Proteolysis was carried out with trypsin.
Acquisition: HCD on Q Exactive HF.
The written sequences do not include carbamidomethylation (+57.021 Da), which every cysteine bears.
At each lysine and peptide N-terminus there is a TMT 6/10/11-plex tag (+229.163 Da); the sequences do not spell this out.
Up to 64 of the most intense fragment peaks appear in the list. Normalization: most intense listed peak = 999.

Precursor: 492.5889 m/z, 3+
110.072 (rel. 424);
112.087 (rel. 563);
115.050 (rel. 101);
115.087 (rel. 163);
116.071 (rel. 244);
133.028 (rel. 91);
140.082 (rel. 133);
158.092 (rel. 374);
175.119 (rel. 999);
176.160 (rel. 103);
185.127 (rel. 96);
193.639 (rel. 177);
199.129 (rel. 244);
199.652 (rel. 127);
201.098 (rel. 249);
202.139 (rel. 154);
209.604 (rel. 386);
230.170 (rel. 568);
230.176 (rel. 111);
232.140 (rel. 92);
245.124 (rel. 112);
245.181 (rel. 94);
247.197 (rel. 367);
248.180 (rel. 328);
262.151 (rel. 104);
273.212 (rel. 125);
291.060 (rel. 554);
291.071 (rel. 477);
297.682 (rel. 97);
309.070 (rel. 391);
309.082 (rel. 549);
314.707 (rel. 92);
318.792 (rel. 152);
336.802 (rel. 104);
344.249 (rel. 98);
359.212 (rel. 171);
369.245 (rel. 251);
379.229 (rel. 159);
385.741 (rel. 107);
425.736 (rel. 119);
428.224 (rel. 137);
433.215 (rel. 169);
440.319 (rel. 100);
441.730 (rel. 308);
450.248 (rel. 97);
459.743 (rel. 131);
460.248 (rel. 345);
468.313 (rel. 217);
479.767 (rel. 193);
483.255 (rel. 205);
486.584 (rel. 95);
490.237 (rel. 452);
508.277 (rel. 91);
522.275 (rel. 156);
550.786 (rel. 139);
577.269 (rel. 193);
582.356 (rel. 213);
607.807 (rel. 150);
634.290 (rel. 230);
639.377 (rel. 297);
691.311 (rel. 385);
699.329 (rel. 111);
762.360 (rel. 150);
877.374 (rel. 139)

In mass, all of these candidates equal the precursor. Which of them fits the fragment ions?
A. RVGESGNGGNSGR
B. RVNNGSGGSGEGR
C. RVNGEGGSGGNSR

Candidate C.

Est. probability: 99%
Ion assignments: 112.087 = imm R-NH3 | 158.092 = y1-NH3 | 175.119 = y1 | 193.639 = b1 2+ | 230.170 = cleaved tag | 245.124 = y2-NH3 | 262.151 = y2 | 433.215 = y4 | 441.730 = b7-NH3 2+ | 450.248 = b7 2+ | 468.313 = b2-NH3 | 486.584 = parent-H2O 3+ | 490.237 = y5 | 522.275 = b9 2+ | 550.786 = b10 2+ | 577.269 = y6 | 582.356 = b3-NH3 | 607.807 = b11 2+ | 634.290 = y7 | 639.377 = b4-NH3 | 691.311 = y8 | 877.374 = y10